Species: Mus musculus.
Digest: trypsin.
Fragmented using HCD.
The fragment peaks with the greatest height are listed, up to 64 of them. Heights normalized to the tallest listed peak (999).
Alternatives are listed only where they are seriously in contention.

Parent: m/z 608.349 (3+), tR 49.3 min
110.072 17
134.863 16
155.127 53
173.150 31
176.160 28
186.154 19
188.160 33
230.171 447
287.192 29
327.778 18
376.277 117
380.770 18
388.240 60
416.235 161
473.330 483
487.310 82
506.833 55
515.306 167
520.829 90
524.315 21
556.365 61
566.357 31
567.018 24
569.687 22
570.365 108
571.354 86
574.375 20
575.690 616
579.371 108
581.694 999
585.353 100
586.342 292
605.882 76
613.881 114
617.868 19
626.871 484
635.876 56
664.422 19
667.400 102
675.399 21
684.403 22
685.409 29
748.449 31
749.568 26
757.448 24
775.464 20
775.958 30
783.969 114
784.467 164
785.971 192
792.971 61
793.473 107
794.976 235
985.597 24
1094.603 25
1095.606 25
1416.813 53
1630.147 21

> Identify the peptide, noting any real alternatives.
(+229.16)-GEVAPK(+229.16)ET(+79.97)PK(+229.16) (confident, 99%)

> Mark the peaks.
575.690 -> p-H3PO4 3+; 626.871 -> b8-H3PO4 2+; 473.330 -> y2; 230.171 -> whole tag; 586.342 -> b4; 515.306 -> b3; 416.235 -> b2; 376.277 -> y1; 570.365 -> y6-H3PO4 2+; 585.353 -> b7 2+; 520.829 -> b6 2+; 487.310 -> a3; 605.882 -> y7-H3PO4 2+; 556.365 -> y3-H3PO4; 388.240 -> a2; 287.192 -> b1; 685.409 -> y4-H3PO4; 675.399 -> b9-H3PO4 2+

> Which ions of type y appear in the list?
y1 and y2.

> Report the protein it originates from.
MARCKS-related protein (Marcksl1, P28667), residues 78 to 87.

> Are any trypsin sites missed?
1 missed: after K6.